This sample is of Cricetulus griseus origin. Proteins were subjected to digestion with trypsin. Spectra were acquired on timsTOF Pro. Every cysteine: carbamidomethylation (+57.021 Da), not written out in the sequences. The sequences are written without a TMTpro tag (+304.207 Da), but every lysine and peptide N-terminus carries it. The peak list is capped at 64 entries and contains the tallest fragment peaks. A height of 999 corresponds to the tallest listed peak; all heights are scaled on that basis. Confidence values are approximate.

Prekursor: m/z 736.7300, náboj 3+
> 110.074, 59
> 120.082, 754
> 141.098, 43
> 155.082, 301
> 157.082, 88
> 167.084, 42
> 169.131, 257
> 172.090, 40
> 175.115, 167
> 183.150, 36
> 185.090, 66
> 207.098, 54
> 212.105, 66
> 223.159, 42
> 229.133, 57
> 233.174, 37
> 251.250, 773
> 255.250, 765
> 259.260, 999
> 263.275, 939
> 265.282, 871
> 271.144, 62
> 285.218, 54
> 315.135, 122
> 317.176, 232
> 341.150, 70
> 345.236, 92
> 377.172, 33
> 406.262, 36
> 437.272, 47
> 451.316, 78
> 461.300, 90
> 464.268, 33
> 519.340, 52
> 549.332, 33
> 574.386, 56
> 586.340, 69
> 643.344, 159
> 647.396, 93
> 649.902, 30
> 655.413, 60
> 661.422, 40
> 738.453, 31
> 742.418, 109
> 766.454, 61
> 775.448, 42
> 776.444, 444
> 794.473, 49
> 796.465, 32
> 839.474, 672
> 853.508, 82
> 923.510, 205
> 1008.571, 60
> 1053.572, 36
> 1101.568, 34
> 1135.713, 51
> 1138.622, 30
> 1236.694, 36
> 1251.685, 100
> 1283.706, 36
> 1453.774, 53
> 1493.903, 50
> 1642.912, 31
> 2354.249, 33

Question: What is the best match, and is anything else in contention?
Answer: {"GVLSDFMTDVPVGPGVASR": "99%"}

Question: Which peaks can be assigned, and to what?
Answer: 120.08 -> imm F; 461.30 -> b2; 574.39 -> b3; 586.34 -> y6; 643.34 -> y7; 661.42 -> b4; 742.42 -> y8; 776.44 -> b5; 839.47 -> y9; 923.51 -> b6; 1053.57 -> y11

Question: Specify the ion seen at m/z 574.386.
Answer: m/z 574.386 is b3: the first 3 residues (GVL), charge 1+.

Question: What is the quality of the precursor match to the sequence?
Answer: Theoretical m/z 736.7266; mass error +4.6 ppm.

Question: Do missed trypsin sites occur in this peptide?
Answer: No, none.

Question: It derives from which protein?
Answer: Uncharacterized protein C20orf135-like (I79_009897, G3HH02), residues 449 to 467; number of other genes with the same peptide: 1.